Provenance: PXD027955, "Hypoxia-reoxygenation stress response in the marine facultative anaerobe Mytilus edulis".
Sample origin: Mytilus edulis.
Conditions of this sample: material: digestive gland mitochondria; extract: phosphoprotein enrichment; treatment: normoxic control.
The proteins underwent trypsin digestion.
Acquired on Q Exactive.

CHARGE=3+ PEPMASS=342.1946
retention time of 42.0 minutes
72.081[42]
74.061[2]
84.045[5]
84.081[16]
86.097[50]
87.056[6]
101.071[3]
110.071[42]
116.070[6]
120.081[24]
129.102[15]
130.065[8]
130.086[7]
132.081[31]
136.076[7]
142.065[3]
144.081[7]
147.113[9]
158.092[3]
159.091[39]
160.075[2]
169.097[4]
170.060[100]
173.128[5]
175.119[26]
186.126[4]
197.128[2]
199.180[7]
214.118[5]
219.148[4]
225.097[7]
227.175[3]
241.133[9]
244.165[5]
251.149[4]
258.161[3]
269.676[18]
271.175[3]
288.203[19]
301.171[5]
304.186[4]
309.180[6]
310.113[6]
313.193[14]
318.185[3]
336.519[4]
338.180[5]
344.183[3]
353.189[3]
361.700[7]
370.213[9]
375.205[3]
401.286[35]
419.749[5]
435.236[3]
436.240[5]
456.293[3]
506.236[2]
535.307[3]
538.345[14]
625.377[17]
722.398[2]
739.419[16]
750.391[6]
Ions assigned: 175.119 -> y1 +R, 288.203 -> y2 +I, 401.286 -> y3 +L, 538.345 -> y4 +H, 269.676 -> y4++, 625.377 -> y5 +S, 313.193 -> y5++, 739.419 -> y6 +N, 370.213 -> y6++, 419.749 -> y7++ +V, 158.092 -> y1-NH3, 271.175 -> y2-NH3, 304.186 -> y5-H2O++, 722.398 -> y6-NH3, 361.700 -> y6-NH3++, 258.161 -> a2, 336.519 -> precursor-NH3+++, 199.180 -> LI-CO internal, 214.118 -> VN internal, 225.097 -> SH internal, 227.175 -> LI internal, 251.149 -> HL internal, 338.180 -> SHL internal, 72.081 -> V immonium, 86.097 -> L/I immonium, 87.056 -> N immonium, 110.071 -> H immonium, 159.091 -> W immonium
ID: WVNSHLIR [99%]
Formula: C47H73N15O11
Error: +0.6 ppm
Bond coverage: 7 of 7
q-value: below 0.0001
From protein: Spectrin beta chain (MEDL_33066, A0A8S3SNE2)
Protein positions: 57-64
Organism: Mytilus edulis
Neutral mass: 1023.562 Da
Order taken from the database: none